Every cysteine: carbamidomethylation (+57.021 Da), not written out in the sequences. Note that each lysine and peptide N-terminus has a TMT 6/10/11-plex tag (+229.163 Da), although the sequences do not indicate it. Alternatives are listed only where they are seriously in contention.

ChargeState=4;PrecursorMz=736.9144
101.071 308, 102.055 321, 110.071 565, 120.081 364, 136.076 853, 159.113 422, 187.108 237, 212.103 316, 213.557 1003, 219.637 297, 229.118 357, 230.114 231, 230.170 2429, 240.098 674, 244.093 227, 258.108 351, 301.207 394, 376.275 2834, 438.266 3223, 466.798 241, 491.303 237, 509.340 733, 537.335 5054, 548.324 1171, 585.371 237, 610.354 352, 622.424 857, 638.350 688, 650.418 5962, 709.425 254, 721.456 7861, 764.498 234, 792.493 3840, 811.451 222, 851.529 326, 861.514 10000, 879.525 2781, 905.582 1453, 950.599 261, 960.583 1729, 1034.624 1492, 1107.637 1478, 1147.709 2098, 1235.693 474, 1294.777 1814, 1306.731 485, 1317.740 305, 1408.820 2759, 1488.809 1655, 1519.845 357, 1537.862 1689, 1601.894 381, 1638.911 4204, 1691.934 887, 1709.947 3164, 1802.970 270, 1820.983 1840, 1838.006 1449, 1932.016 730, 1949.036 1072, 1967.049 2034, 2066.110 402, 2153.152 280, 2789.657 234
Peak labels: 376.275 is y1 +K, 491.303 is y2 +D, 548.324 is y3 +G, 905.582 is y4 +K, 1034.624 is y5 +E, 1147.709 is y6 +L, 1294.777 is y7 +F, 1408.820 is y8 +N, 1537.862 is y9 +E, 1638.911 is y10 +T, 1709.947 is y11 +A, 1838.006 is y12 +Q, 1967.049 is y13 +E, 2066.110 is y14 +V, 2153.152 is y15 +S, 301.207 is b1 +A, 438.266 is b2 +H, 219.637 is b2(2+), 537.335 is b3 +V, 650.418 is b4 +L, 721.456 is b5 +A, 792.493 is b6 +A, 879.525 is b7 +S, 1107.637 is b9 +VE, 1235.693 is b10 +Q, 1306.731 is b11 +A, 1519.845 is y9-H2O, 811.451 is y10-NH3(2+), 1691.934 is y11-H2O, 1820.983 is y12-NH3, 1949.036 is y13-H2O, 861.514 is b7-H2O, 960.583 is b8-H2O, 509.340 is a3, 622.424 is a4, 764.498 is a6, 851.529 is a7, 159.113 is SV-CO internal, 187.108 is SV internal, 212.103 is AAS-H2O internal, 229.118 is VE internal, 230.114 is AAS internal, 240.098 is EQ-H2O internal, 244.093 is EN internal, 258.108 is EQ internal, 101.071 is immonium Q, 102.055 is immonium E, 110.071 is immonium H, 120.081 is immonium F, 230.170 is intact tag
Proposed peptide: AHVLAASVEQATENFLEKGDK, 0.99
Modifications: only the fixed ones | Calculated mass: 2943.6274 Da | Mass error: +0.4 ppm | Matched intensity: 92% | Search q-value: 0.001 | Protein: Catenin alpha-1 (CTNNA1, P35221) | Protein positions: 58-78 | Taxon: Homo sapiens | Neutral mass: 2943.628 Da

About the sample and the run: The biological source of the sample is Homo sapiens. Experimental condition: material: esophageal biopsy; multiplexed: Barrett's esophagus, paired adjacent normal and non-Barrett's control biopsies. Protein cleavage by trypsin. The spectra were recorded on Q Exactive HF-X. The peak lists were processed by MaxQuant, which moves fragments of known charge to their 1+ m/z.